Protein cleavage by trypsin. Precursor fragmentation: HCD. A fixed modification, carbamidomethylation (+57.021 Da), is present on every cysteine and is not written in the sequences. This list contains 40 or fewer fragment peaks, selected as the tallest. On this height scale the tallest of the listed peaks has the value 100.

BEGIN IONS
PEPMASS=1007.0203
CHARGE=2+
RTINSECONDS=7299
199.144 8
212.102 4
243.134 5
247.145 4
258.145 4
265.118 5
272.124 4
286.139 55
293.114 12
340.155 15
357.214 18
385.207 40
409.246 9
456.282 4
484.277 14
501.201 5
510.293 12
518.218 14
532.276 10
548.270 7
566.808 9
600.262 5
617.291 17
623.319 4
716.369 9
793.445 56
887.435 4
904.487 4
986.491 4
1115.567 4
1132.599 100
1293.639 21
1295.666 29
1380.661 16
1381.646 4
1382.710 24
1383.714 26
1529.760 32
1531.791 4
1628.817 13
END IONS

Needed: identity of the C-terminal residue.
Lysine [K].

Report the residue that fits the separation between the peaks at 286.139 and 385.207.
Subtraction gives 99.068, which matches the residue mass of valine (V) (99.068).

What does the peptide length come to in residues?
18 residues.

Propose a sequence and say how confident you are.
GDIVVFSYPNQPSVTYVK
Confidence in the match: 0.99

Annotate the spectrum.
409.246,y3
510.293,y4
793.445,y7
1132.599,y10
566.808,y10(2+)
1295.666,y11
1382.710,y12
1529.760,y13
1628.817,y14
286.139,b3
385.207,b4
484.277,b5
904.487,y8-NH3
1115.567,y10-NH3
258.145,a3
357.214,a4
456.282,a5
199.144,internal-VV
212.102,internal-PN
247.145,internal-VF
265.118,internal-TY
548.270,internal-PSVTY
623.319,internal-PNQPSV
1383.714,y12 isotope

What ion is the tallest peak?
Ion: y10. m/z: 1132.599. Corresponds to the last 10 residues (PNQPSVTYVK), charge 1+.

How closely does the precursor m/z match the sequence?
The expected m/z is 1007.0200, making the error +0.3 ppm.

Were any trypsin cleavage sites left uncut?
No site was missed.